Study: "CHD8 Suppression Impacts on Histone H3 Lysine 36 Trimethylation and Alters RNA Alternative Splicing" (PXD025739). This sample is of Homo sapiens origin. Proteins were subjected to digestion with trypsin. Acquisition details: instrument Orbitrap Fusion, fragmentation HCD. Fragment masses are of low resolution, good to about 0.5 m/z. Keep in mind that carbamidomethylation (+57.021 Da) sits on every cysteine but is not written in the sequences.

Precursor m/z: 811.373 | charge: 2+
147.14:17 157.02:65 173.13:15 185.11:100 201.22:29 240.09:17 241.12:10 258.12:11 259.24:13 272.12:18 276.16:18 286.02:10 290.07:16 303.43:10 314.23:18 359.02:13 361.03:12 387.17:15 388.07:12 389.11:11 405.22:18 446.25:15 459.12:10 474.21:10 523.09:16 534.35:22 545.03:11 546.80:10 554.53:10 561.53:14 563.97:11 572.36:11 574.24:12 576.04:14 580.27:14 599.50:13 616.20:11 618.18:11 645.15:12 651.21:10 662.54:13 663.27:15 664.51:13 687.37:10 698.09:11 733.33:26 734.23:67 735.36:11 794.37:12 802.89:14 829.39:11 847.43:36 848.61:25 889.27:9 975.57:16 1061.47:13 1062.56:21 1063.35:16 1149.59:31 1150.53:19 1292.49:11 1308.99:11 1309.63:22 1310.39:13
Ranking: {"LATTACTLGDGEAVGAD": "25%"}
Assignments: 185.11 (b2); 157.02 (a2); 733.33 (y8); 387.17 (b4); 1061.47 (b11); 361.03 (y4); 258.12 (a3); 618.18 (y7 or b6); 286.02 (b3); 889.27 (b9)